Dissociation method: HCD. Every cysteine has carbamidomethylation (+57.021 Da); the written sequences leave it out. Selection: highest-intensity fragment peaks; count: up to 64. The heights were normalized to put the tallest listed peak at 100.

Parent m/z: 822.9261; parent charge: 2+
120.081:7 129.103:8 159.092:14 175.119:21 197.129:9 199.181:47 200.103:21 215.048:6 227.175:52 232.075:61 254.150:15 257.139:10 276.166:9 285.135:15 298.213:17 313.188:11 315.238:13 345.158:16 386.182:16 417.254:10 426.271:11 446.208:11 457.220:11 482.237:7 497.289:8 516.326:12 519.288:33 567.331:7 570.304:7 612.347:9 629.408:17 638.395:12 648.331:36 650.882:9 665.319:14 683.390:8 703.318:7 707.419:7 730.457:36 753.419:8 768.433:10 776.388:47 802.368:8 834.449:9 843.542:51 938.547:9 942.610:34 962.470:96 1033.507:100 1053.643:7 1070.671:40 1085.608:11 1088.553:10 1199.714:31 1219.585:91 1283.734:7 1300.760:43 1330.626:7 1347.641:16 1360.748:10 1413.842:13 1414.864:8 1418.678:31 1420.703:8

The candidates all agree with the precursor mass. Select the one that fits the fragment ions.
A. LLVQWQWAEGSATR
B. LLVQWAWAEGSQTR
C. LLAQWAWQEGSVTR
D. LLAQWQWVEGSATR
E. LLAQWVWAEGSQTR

Answer C: LLAQWAWQEGSVTR.

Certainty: 99%
Peak annotations: 175.119 y1, 276.166 y2, 519.288 y5, 648.331 y6, 776.388 y7, 962.470 y8, 1033.507 y9, 1219.585 y10, 1347.641 y11, 1418.678 y12, 227.175 b2, 298.213 b3, 426.271 b4, 612.347 b5, 683.390 b6, 1330.626 y11-NH3, 665.319 y11-H2O^2, 199.181 a2, 200.103 int(AQ), 313.188 int(LAQ), 386.182 int(AQW), 457.220 int(AQWA), 159.092 W immonium